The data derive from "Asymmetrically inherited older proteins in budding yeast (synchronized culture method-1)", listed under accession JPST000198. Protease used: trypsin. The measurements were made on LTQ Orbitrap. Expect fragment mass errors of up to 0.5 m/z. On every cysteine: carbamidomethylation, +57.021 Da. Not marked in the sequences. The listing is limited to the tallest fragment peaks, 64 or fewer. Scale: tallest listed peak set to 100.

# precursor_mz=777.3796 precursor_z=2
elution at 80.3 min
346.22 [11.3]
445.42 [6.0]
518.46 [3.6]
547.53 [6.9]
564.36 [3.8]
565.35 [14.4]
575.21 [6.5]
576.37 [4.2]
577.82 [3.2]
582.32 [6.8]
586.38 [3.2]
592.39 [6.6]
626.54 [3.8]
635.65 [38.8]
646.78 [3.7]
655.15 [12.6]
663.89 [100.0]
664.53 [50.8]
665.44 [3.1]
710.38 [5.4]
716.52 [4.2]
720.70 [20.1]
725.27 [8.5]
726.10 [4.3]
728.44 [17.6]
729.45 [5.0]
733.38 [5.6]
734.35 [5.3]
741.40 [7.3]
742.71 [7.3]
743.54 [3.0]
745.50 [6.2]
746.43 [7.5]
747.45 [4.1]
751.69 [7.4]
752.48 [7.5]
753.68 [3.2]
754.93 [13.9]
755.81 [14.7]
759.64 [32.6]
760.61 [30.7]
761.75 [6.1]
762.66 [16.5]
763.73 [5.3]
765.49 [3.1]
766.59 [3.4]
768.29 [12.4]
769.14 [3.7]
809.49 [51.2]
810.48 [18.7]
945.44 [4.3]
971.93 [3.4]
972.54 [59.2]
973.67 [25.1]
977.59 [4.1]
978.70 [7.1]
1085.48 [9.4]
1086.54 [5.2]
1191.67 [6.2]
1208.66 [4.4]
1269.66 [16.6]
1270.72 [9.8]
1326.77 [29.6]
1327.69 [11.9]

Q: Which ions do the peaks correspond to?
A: 346.22 y3, 445.42 y4, 592.39 y5, 752.48 y6, 809.49 y7, 972.54 y8, 1085.48 y9, 1269.66 y11, 635.65 y11^2+, 1326.77 y12, 663.89 y12^2+, 720.70 y13^2+, 582.32 b6, 745.50 b7, 1208.66 b11, 564.36 b6-18, 565.35 b6-17, 728.44 b7-17, 945.44 b9-17, 1191.67 b11-17, 768.29 precursor-18^2+, 729.45 b7-17 M+1, 810.48 y7 M+1, 973.67 y8 M+1, 1086.54 y9 M+1, 1270.72 y11 M+1, 1327.69 y12 M+1

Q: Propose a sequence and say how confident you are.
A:
* NIGPSLYGCFVNGR | firm, 99%

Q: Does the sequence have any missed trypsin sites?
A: Missed cleavages: none.

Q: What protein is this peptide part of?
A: Choline kinase (CKI1, P20485), residues 201 to 214.

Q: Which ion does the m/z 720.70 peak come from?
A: Assignment for m/z 720.70: y13^2+, i.e. the last 13 residues (IGPSLYGCFVNGR), charge 2+.